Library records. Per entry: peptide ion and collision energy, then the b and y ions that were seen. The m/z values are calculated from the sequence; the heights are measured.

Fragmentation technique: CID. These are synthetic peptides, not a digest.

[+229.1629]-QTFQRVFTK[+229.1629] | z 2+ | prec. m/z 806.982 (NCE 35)
	358.229 38 b1
	376.276 60 y1
	445.756 10 b5²⁺
	459.276 25 b2
	477.323 43 y2
	495.290 5 b6²⁺
	504.314 5 y6²⁺
	568.824 12 b7²⁺
	577.848 30 y7²⁺
	606.345 25 b3
	619.348 32 b8²⁺
	624.392 55 y3
	628.372 75 y8²⁺
	723.460 52 y4
	734.403 30 b4
	879.561 22 y5
	890.505 40 b5
	989.573 20 b6
	1007.620 18 y6
	1136.641 32 b7
	1154.688 30 y7
	1237.689 45 b8
	1255.736 100 y8

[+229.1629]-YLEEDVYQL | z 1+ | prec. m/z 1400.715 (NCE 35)
	393.234 1 b1
	506.318 6 b2
	635.360 13 b3
	764.403 15 b4
	879.430 100 b5
	978.498 75 b6
	1008.488 1 y8
	1141.562 71 b7
	1269.620 82 b8

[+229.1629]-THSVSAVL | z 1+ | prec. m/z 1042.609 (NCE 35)
	331.218 1 b1
	468.277 6 b2
	555.309 10 b3
	654.377 17 b4
	712.399 5 y7
	741.409 14 b5
	812.446 47 b6
	911.515 100 b7

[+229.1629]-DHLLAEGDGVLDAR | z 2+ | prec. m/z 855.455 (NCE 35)
	246.156 15 y2
	345.197 19 b1
	474.267 4 y4
	482.256 15 b2
	483.266 4 b7²⁺
	540.780 2 b8²⁺
	558.288 2 y11²⁺
	569.291 8 b9²⁺
	595.340 27 b3
	614.830 6 y12²⁺
	618.825 2 b10²⁺
	630.357 100 y6
	675.367 4 b11²⁺
	683.360 6 y13²⁺
	708.424 25 b4
	732.880 19 b12²⁺
	745.384 4 y7
	768.399 2 b13²⁺
	779.461 19 b5
	802.405 33 y8
	908.504 33 b6
	931.448 23 y9
	965.525 4 b7
	1002.485 25 y10
	1080.552 75 b8
	1115.569 21 y11
	1228.653 8 y12
	1236.642 6 b10
	1349.726 2 b11
	1365.712 29 y13
	1464.753 62 b12
	1535.790 4 b13

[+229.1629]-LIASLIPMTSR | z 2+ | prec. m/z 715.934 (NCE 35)
	262.151 2 y2
	343.254 73 b1
	456.338 57 b2
	488.268 4 y9²⁺
	494.239 2 y4
	527.375 43 b3
	544.810 4 y10²⁺
	591.292 65 y5
	614.407 31 b4
	704.376 24 y6
	727.492 49 b5
	817.460 18 y7
	840.576 100 b6
	904.492 53 y8
	975.529 90 y9
	1068.669 4 b8
	1088.613 86 y10
	1256.749 4 b10

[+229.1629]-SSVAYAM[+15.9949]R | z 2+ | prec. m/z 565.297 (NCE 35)
	175.119 13 y1
	317.202 10 b1
	322.154 3 y2
	363.684 1 y6²⁺
	393.191 3 y3
	404.234 20 b2
	407.200 2 y7²⁺
	503.303 24 b3
	556.255 100 y4
	574.340 23 b4
	627.292 10 y5
	726.360 9 y6
	737.403 30 b5
	808.440 38 b6
	813.392 13 y7
	955.476 22 b7

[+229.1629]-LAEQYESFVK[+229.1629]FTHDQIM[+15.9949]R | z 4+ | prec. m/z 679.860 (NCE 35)
	322.154 5 y2
	343.254 10 b1
	408.195 10 y6²⁺
	414.291 15 b2
	458.719 10 y7²⁺
	474.257 5 y9³⁺
	507.280 5 y10³⁺
	543.334 45 b3
	556.303 15 y11³⁺
	563.297 25 y4
	585.313 30 y12³⁺
	628.328 25 y13³⁺
	671.393 100 b4
	710.882 40 y9²⁺
	718.714 30 b14³⁺
	760.416 40 y10²⁺
	761.400 25 b15³⁺
	768.382 5 y16³⁺
	792.061 5 y17³⁺
	799.095 20 b16³⁺
	815.383 35 y6
	827.466 40 b10²⁺
	833.951 30 y11²⁺
	834.456 55 b5
	848.107 20 b17³⁺
	877.466 90 y12²⁺
	901.000 20 b11²⁺
	916.431 10 y7
	941.988 35 y13²⁺
	951.524 25 b12²⁺
	963.498 20 b6
	1023.519 20 y14²⁺
	1050.531 15 b7
	1063.499 10 y8

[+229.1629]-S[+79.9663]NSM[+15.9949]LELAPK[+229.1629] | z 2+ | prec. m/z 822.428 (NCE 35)
	376.276 21 y1
	397.169 4 b1
	473.328 100 y2
	511.211 2 b2
	523.810 5 y7²⁺
	544.366 29 y3
	598.244 2 b3
	657.450 26 y4
	745.279 5 b4
	786.492 12 y5
	858.363 7 b5
	899.576 10 y6
	987.406 15 b6
	1046.612 5 y7
	1100.490 17 b7
	1133.644 4 y8
	1171.527 45 b8
	1247.687 8 y9
	1268.579 6 b9

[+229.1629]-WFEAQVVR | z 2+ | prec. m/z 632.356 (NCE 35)
	274.187 5 y2
	286.679 2 y5²⁺
	373.256 5 y3
	416.250 38 b1
	424.735 4 y7²⁺
	501.314 15 y4
	563.318 24 b2
	572.352 95 y5
	692.361 100 b3
	701.394 24 y6
	763.398 19 b4
	848.462 91 y7
	891.456 71 b5
	990.525 61 b6
	1089.593 51 b7

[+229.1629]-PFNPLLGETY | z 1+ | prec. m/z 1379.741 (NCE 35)
	474.291 9 b2
	588.334 50 b3
	685.387 17 b4
	792.414 9 y7
	798.471 65 b5
	906.457 2 y8
	911.555 100 b6
	968.577 29 b7
	1097.619 93 b8
	1198.667 65 b9

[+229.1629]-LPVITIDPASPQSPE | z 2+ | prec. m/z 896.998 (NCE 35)
	332.145 8 y3
	343.254 5 b1
	539.375 20 b3
	557.257 78 y5
	644.289 40 y6
	652.460 16 b4
	715.326 1 y7
	753.507 4 b5
	812.378 38 y8
	866.591 46 b6
	927.405 40 y9
	981.618 53 b7
	1040.490 2 y10
	1141.537 12 y11
	1149.708 44 b9
	1236.740 100 b10
	1254.621 10 y12
	1450.742 4 y14
	1461.851 6 b12
	1548.883 32 b13

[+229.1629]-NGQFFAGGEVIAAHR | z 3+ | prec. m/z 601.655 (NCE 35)
	175.119 4 y1
	284.172 7 y5²⁺
	312.178 11 y2
	333.706 9 y6²⁺
	344.213 4 b1
	383.215 28 y3
	398.227 10 y7²⁺
	401.235 3 b2
	426.738 13 y8²⁺
	454.252 75 y4
	455.249 41 y9²⁺
	490.767 21 y10²⁺
	529.293 36 b3
	564.301 16 y11²⁺
	567.336 100 y5
	637.836 4 y12²⁺
	666.405 56 y6
	676.362 98 b4
	701.865 3 y13²⁺
	730.376 4 y14²⁺
	795.447 17 y7
	814.923 25 b14²⁺
	823.430 69 b5
	852.469 20 y8
	894.467 48 b6
	909.490 54 y9
	951.489 17 b7
	980.527 22 y10
	1008.510 9 b8
	1127.596 2 y11
	1137.553 24 b9
	1236.621 10 b10

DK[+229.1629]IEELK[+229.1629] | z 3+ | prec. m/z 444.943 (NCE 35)
	245.184 11 y2²⁺
	293.692 4 b3²⁺
	309.705 10 y3²⁺
	358.213 47 b4²⁺
	374.226 25 y4²⁺
	376.276 100 y1
	422.734 64 b5²⁺
	430.768 20 y5²⁺
	473.292 31 b2
	479.276 68 b6²⁺
	489.360 46 y2
	586.376 41 b3
	618.402 42 y3
	715.419 17 b4
	747.445 6 y4
	844.461 6 b5